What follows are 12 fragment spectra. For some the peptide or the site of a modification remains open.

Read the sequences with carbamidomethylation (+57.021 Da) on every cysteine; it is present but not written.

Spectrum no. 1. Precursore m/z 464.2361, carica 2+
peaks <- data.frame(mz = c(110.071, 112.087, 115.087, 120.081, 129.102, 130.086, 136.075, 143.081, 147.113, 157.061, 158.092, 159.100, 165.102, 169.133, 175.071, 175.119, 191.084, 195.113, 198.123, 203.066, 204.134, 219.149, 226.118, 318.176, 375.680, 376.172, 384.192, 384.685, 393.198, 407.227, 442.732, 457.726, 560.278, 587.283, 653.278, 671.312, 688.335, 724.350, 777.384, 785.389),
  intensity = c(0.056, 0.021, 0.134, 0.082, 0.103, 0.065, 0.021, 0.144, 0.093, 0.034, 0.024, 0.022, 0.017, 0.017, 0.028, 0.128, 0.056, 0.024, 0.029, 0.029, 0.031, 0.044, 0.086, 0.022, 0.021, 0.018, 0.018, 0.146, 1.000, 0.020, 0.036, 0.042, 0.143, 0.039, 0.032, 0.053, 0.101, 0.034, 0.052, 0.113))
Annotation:
115.087	a1
129.102	y1-H2O
130.086	y1-NH3
143.081	b1
147.113	y1
198.123	int PQ-CO
204.134	y2
226.118	int PQ
318.176	y3
384.685	y7-NH3++
393.198	y7++
560.278	y5
671.312	y6-NH3
688.335	y6
785.389	y7
Assignment: (carb)-VPQNQNGK
Confidence in the match: near certain
Intensity explained: 71%
Bond coverage: 6 of 7
Taxon: Homo sapiens

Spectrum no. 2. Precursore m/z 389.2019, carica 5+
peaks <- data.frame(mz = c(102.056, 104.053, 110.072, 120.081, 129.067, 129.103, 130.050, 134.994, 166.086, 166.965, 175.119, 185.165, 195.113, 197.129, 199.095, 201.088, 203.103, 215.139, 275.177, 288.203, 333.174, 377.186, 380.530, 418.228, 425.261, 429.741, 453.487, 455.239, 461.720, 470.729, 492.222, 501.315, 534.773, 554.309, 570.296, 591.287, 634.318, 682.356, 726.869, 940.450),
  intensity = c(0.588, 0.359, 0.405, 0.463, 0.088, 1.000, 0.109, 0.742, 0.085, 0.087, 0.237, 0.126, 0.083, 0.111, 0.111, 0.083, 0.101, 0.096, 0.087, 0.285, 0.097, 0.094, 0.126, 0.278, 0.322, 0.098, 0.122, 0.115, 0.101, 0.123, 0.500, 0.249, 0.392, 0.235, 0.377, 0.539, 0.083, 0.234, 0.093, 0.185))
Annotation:
102.056	imm E
104.053	imm M
110.072	imm H
175.119	y1
201.088	int EA
288.203	y2
333.174	y5-NH3++
380.530	y9+++
418.228	y10+++
425.261	y3
461.720	y7-H2O++
470.729	y7++
534.773	y8++
554.309	y4
570.296	y9++
682.356	y5
726.869	y12++
940.450	y7
Assignment: MKTEAELAKEEQEHLR
Confidence in the match: near certain
Intensity explained: 47%
Bond coverage: 10 of 15
Taxon: Homo sapiens

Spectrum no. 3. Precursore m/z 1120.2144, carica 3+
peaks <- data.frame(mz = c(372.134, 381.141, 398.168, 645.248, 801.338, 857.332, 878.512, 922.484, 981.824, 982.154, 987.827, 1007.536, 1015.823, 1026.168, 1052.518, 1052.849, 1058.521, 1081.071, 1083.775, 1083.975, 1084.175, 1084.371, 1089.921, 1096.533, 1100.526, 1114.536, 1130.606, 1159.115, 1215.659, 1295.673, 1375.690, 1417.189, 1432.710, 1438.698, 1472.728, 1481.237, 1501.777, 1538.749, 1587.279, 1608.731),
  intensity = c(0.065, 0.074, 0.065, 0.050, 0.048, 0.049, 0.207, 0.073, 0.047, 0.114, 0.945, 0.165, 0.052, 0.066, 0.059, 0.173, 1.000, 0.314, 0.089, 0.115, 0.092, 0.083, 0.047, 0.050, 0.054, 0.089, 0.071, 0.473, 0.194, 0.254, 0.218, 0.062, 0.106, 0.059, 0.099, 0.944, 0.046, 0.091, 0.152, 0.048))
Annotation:
372.134	int PNC
381.141	b4-NH3
398.168	b4
645.248	int PNCCL
878.512	y7
922.484	y15++
1007.536	y17++
1026.168	y26+++
1058.521	y27+++
1081.071	y18++
1096.533	y28+++
1114.536	prec-NH3+++
1130.606	y19++
1159.115	y20++
1215.659	y21++
1295.673	y22++
1375.690	y23++
1432.710	y24++
1472.728	y25-NH3++
1481.237	y25++
1538.749	y26++
1587.279	y27++
Assignment: ANPDPNCCLGVFGLSLYTTERDLREVFSK
Confidence in the match: very likely
Intensity explained: 69%
Bond coverage: 14 of 28
Taxon: Homo sapiens

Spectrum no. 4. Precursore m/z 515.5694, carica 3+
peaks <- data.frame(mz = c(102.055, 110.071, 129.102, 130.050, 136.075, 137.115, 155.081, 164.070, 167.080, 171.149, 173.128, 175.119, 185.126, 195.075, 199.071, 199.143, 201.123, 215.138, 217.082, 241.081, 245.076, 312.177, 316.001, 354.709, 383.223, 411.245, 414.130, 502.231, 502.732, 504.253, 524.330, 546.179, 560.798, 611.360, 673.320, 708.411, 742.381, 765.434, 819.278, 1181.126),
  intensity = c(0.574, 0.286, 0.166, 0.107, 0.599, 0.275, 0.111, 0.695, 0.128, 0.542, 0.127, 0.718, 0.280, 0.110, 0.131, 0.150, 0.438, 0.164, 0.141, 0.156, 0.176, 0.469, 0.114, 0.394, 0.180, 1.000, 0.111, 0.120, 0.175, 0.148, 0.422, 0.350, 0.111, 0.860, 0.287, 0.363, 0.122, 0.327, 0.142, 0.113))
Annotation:
102.055	imm E
110.071	imm H
136.075	imm Y
155.081	int GP
173.128	int SI-CO
175.119	y1
201.123	int SI
217.082	int DE-CO
245.076	int DE
312.177	y2
354.709	y6++
383.223	y7++
411.245	y3
524.330	y4
611.360	y5
708.411	y6
765.434	y7
819.278	b7-H2O
Assignment: (carb)-Q(deam)EYDEAGPSIVHR
Confidence in the match: very likely
Close rivals: (carb)-QEYDEAGPSIVHR via the M+1 peak (long shot)
A deamidated peptide is hard to tell from a heavier isotope of the unmodified one.
Intensity explained: 62%
Bond coverage: 7 of 12

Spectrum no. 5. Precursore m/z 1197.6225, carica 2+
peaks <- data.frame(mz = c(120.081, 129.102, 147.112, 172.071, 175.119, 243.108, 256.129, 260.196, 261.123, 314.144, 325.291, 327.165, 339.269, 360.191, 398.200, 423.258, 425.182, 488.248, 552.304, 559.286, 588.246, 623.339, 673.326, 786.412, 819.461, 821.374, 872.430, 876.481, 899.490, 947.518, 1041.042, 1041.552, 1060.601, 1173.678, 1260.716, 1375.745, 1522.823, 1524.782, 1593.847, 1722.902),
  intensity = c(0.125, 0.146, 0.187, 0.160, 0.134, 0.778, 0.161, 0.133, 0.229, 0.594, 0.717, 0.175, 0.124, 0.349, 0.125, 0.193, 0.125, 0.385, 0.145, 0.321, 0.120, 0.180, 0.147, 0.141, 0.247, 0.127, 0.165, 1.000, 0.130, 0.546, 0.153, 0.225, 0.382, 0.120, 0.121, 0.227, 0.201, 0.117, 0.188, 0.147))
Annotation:
120.081	imm F
129.102	y1-H2O
147.112	y1
172.071	b2
243.108	b3
260.196	y2
261.123	int PY
314.144	b4
360.191	int PYV
423.258	y3
488.248	int PYVQ
552.304	y4
559.286	int PYVQA
623.339	y5
673.326	b7
819.461	y7
872.430	b9
876.481	y8
947.518	y9
1041.042	y19++
1041.552	y19++ M+1
1060.601	y10
1173.678	y11
1260.716	y12
1375.745	y13
1522.823	y14
1593.847	y15
Assignment: (carb)-AGAAPYVQAFDSLLAGPVAEYLK
Confidence in the match: near certain
Intensity explained: 77%
Bond coverage: 18 of 22
Taxon: Homo sapiens

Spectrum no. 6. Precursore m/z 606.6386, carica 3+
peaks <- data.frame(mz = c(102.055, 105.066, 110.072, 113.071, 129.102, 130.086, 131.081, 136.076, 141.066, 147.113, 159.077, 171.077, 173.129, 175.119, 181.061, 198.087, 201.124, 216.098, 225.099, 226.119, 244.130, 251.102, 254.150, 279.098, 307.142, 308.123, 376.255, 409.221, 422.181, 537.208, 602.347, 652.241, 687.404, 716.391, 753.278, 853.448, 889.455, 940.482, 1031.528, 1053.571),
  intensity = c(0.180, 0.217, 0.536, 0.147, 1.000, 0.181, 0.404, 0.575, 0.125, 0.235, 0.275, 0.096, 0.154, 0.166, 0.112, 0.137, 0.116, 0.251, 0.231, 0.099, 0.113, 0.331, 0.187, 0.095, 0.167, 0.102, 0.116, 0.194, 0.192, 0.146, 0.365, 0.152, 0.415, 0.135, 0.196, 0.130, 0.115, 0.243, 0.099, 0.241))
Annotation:
102.055	imm E
110.072	imm H
129.102	y1-H2O
130.086	y1-NH3
131.081	a2
136.076	imm Y
141.066	b2-H2O
147.113	y1
159.077	b2
173.129	int TV-CO
198.087	b3-H2O
201.124	int TV
216.098	b3
251.102	int N(deam)Y-CO
279.098	int N(deam)Y
376.255	y3
602.347	y5
716.391	y6
853.448	y7
940.482	y8
1053.571	y9
Assignment: ASGN(deam)YATVISHNPETKK
Confidence in the match: near certain
Intensity explained: 65%
Bond coverage: 9 of 16
Taxon: Homo sapiens
Likely interfering peptide: HSLALGSATEDKDSMETDDCSR, 4+, precursor 607.01. Ions: y1 175.119, b2 225.099, b4 409.221, y3 422.181, y4 537.208, y6 753.278

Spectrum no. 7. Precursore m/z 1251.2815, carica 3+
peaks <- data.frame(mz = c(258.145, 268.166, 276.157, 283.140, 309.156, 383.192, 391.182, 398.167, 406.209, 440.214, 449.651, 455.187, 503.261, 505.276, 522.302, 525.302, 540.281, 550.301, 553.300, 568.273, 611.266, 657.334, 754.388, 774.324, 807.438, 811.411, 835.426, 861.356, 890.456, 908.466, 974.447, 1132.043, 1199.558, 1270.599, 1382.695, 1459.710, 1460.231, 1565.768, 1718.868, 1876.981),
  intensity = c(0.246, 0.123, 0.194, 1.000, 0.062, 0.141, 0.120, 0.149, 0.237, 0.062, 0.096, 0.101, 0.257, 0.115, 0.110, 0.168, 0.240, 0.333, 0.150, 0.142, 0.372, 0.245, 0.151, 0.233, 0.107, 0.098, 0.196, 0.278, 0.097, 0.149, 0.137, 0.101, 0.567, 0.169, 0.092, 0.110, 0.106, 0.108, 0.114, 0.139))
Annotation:
258.145	a3
268.166	int GIP
276.157	y2
283.140	int PGQ
309.156	int GPPG
383.192	b4
391.182	y3
406.209	int PGPPG
440.214	b5
503.261	int PGPPGP
540.281	a6
550.301	int PGQPGL
568.273	b6
611.266	y5
774.324	y6
807.438	a9
835.426	b9
861.356	y7
974.447	y8
1199.558	y10
1270.599	y11
Assignment: DGIPGQPGLPGPPGPPGPPGPPGLGGNFAPQLSYGYDEK
Confidence in the match: very likely
Intensity explained: 68%
Bond coverage: 12 of 38
Taxon: Homo sapiens

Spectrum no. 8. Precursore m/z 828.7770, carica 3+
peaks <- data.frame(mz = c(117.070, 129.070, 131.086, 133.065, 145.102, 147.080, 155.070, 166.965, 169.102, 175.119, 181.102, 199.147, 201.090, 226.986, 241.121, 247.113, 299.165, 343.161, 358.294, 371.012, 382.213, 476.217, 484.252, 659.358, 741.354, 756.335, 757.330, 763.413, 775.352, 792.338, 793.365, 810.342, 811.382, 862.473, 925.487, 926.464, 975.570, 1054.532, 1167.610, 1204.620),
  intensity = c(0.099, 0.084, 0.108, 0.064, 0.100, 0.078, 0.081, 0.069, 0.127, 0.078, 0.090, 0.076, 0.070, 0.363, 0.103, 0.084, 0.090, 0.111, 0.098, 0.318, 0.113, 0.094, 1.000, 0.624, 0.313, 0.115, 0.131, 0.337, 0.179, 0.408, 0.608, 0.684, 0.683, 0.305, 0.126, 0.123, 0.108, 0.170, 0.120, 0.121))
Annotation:
175.119	y1
343.161	int LDN
382.213	b7++
484.252	y4
659.358	b12++
741.354	y6
763.413	b7
862.473	b8
925.487	y8
975.570	b9
1054.532	y9
1167.610	y10
1204.620	b11
Assignment: HDLIGQVVLDNLLELAEQPPDR
Confidence in the match: very likely
Intensity explained: 41%
Bond coverage: 10 of 21
Taxon: Homo sapiens

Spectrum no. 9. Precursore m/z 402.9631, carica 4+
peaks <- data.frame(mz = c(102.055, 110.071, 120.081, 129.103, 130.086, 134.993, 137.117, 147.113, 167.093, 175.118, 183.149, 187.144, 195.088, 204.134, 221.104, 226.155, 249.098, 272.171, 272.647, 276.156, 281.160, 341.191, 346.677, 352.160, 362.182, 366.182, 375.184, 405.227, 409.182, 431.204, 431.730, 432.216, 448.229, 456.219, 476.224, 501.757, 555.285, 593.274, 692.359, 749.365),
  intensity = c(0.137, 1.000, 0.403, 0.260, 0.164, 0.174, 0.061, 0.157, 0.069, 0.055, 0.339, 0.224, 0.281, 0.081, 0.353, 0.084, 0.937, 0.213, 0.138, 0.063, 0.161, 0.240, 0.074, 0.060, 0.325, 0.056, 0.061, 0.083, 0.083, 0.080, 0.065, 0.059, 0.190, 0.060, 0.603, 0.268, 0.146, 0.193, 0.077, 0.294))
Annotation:
110.071	imm H
129.103	y1-H2O
130.086	y1-NH3
147.113	y1
204.134	y2
341.191	y3
346.677	y6++
352.160	int HVD
366.182	y7-H2O++
375.184	y7++
409.182	int GHVD
431.730	y8++
456.219	y4
501.757	y10-H2O++
555.285	y5
749.365	y7
Assignment: (ac)-PHVNVGTIGHVDHGK
Confidence in the match: near certain
Intensity explained: 37%
Bond coverage: 8 of 14
Taxon: Homo sapiens

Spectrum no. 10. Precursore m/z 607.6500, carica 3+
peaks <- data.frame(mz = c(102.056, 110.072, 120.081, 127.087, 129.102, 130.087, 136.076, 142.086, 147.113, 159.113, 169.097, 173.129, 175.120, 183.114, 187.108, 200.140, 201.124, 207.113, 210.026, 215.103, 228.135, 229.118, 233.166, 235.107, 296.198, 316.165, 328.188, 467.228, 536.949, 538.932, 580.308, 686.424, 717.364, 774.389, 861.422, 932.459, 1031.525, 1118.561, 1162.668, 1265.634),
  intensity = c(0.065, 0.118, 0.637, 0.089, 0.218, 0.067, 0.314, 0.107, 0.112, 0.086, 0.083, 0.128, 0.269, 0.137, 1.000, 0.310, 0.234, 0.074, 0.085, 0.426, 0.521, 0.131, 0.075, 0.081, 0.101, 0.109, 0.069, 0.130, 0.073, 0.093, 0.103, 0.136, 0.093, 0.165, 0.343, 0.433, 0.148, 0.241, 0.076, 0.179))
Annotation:
102.056	imm E
110.072	imm H
120.081	imm F
136.076	imm Y
175.120	y1
187.108	a2
200.140	int LN-CO
207.113	int FS-CO
215.103	b2
228.135	int LN
235.107	int FS
328.188	b3
467.228	y3
580.308	y4
717.364	y5
774.389	y6
861.422	y7
932.459	y8
1031.525	y9
1118.561	y10
1265.634	y11
Assignment: DVLNIFSVASGHLYER via the M+1 peak
Confidence in the match: very likely
Intensity explained: 73%
Bond coverage: 12 of 15
Taxon: Homo sapiens

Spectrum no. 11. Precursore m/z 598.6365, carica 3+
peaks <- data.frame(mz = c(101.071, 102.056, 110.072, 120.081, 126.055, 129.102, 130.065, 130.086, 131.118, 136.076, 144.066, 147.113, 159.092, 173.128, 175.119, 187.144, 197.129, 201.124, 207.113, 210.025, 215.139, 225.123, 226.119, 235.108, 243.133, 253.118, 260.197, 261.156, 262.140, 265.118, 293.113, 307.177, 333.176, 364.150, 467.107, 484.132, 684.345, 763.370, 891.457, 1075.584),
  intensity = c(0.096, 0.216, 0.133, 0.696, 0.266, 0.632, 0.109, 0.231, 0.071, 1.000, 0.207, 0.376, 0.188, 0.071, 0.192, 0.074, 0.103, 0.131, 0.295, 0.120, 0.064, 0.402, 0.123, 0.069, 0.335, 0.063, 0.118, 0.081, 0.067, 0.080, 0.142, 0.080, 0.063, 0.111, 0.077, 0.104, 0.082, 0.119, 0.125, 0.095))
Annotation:
102.056	imm E
129.102	y1-H2O
130.086	y1-NH3
136.076	imm Y
144.066	a1
147.113	y1
159.092	imm W
243.133	a2
253.118	b2-H2O
260.197	y2
364.150	int YEA
684.345	y11++
763.370	y6
891.457	y7
1075.584	y9
Assignment: (ac)-EVGVYEALKDDSWLK
Confidence in the match: very likely
Intensity explained: 51%
Bond coverage: 6 of 14
Taxon: Homo sapiens

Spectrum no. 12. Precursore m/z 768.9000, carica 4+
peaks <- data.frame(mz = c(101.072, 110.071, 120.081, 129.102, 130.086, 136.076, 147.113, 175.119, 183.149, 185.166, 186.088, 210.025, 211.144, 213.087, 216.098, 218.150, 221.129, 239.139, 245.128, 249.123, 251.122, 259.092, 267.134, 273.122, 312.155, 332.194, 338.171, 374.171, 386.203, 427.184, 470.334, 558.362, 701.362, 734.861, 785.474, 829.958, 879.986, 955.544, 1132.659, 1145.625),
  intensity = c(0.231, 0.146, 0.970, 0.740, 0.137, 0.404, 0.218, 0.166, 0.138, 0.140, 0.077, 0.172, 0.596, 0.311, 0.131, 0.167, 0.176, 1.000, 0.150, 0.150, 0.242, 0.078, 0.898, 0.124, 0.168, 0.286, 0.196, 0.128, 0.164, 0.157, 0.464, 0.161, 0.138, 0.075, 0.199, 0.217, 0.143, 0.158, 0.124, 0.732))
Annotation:
101.072	imm Q
120.081	imm F
129.102	y1-H2O
130.086	y1-NH3
147.113	y1
186.088	int GGA
216.098	int GAS
218.150	y2
273.122	int GGAS
312.155	int PDV
332.194	y3
374.171	int PEF
427.184	int PDVD
558.362	y5
829.958	y16++
1145.625	y10
Assignment: (carb)-ELASQPDVDGFLVGGASLKPEFVDIINAK
Confidence in the match: toss-up

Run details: The material is from Homo sapiens. The digest was prepared with trypsin. Fragmentation | HCD.